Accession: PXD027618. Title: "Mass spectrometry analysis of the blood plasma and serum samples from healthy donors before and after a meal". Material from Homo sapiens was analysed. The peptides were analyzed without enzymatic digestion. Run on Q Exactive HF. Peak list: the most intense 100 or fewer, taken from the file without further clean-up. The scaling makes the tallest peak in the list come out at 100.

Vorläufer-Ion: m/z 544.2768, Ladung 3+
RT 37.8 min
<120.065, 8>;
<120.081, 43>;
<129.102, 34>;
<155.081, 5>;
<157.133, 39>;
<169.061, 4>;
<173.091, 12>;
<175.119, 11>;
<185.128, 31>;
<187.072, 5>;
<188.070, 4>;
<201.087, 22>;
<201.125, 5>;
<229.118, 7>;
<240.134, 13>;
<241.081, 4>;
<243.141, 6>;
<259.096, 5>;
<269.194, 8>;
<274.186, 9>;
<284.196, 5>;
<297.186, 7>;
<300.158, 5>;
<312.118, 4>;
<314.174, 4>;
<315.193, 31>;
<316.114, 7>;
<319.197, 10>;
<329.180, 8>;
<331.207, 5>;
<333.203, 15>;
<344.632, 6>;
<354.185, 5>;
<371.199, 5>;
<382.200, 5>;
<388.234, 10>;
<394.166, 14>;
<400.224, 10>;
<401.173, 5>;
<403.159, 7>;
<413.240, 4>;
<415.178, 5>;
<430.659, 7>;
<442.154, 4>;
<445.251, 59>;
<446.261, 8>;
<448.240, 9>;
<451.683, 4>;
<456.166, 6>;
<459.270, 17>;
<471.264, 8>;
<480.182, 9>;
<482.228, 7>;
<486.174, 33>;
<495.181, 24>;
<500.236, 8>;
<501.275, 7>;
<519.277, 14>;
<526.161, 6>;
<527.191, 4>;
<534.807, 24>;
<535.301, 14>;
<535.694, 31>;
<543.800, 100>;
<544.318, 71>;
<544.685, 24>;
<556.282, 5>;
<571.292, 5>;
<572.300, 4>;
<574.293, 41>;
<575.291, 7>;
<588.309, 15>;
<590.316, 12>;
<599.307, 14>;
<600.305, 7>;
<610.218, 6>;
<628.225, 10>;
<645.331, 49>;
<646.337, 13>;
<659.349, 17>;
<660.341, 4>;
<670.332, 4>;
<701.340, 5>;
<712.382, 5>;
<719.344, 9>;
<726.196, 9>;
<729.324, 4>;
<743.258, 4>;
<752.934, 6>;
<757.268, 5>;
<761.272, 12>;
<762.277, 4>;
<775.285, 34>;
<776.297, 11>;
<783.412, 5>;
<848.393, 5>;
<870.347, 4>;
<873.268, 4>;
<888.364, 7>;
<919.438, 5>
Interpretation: ALVEGEIAEEAAEKAT, probability 0.99
Formula: C69H115N17O28 | Error: -0.7 ppm | Protein: Caveolae-associated protein 2 (CAVIN2, O95810) | Precursor neutral mass: 1629.809 Da | Residues the ladder does not order: A1-L2, G5-E6, K14-A15
Ion assignments: 120.065 y1, 157.133 a2, 173.091 y2-H2O, 185.128 b2, 284.196 b3, 319.197 y3, 413.240 b4, 448.240 y4, 501.275 y5-H2O, 519.277 y5, 590.316 y6, 599.307 b6, 600.305 b6 13C, 701.340 y7-H2O, 712.382 b7, 719.344 y7, 783.412 b8, 848.393 y8, 919.438 y9